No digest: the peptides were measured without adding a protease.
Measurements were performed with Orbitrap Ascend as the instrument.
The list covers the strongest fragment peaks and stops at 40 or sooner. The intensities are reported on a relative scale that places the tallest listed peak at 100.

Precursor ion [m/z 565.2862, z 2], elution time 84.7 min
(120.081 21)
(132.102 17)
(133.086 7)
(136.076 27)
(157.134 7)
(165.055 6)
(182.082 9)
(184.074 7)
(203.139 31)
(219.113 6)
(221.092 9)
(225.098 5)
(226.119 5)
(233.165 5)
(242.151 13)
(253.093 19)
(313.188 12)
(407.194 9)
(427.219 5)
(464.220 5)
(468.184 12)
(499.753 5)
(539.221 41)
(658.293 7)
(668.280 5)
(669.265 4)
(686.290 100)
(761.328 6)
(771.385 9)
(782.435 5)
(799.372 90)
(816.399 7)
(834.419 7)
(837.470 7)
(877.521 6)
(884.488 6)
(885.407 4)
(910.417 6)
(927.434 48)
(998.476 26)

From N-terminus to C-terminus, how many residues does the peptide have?
Residues: 10.

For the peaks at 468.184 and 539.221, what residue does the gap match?
The spacing comes out at 71.037. That corresponds to alanine (A), residue mass 71.037.

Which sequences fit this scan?
* DHSQAFLQAI	99%

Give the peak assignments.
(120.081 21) imm. F
(132.102 17) y1
(133.086 7) unknown
(136.076 27) unknown
(157.134 7) unknown
(165.055 6) unknown
(182.082 9) unknown
(184.074 7) unknown
(203.139 31) y2
(219.113 6) AF internal
(221.092 9) unknown
(225.098 5) a2
(226.119 5) unknown
(233.165 5) unknown
(242.151 13) LQ internal
(253.093 19) b2
(313.188 12) y3-H2O
(407.194 9) unknown
(427.219 5) unknown
(464.220 5) b8^2
(468.184 12) b4
(499.753 5) unknown
(539.221 41) b5
(658.293 7) a6
(668.280 5) b6-H2O
(669.265 4) b6-NH3
(686.290 100) b6
(761.328 6) unknown
(771.385 9) unknown
(782.435 5) unknown
(799.372 90) b7
(816.399 7) unknown
(834.419 7) unknown
(837.470 7) unknown
(877.521 6) unknown
(884.488 6) unknown
(885.407 4) unknown
(910.417 6) unknown
(927.434 48) b8
(998.476 26) b9

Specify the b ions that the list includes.
b2, b4, b5, b6, b7, b8 and b9.

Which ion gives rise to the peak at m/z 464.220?
The m/z 464.220 peak is b8^2, meaning the first 8 residues (DHSQAFLQ), charge 2+.

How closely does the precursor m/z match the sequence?
Calculated m/z 565.2855 implies an error of +1.3 ppm.

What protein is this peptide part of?
Putative HERC2-like protein 3 (HERC2P3, Q9BVR0), residues 113 to 122 (other genes whose proteins hold it: 1).